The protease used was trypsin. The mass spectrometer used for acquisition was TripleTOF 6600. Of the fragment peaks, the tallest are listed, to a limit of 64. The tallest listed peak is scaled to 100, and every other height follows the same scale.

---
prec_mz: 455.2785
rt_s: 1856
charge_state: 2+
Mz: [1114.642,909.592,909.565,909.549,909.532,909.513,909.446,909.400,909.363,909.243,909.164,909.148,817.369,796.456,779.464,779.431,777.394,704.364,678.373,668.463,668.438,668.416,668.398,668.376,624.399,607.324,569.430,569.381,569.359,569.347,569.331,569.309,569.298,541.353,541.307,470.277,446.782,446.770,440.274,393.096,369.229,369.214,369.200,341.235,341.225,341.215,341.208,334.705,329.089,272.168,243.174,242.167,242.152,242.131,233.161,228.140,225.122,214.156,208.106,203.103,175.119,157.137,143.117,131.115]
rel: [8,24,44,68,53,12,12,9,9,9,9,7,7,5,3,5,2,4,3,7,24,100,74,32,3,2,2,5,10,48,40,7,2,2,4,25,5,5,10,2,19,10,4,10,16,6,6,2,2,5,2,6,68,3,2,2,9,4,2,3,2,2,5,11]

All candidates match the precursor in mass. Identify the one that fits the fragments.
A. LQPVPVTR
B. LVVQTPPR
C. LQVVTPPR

C. The counts of b and y ions that match are 5 for A, 5 for B and 10 for C.

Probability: 99%
Annotation:
m/z 175.12: y1+
m/z 272.17: y2+
m/z 369.23: y3+
m/z 470.28: y4+
m/z 569.35: y5+
m/z 668.42: y6+
m/z 334.71: y6++
m/z 796.46: y7+
m/z 242.15: b2+
m/z 341.22: b3+
m/z 779.43: y7-NH3+
m/z 225.12: b2-NH3+
m/z 214.16: a2+
m/z 446.77: p-NH3++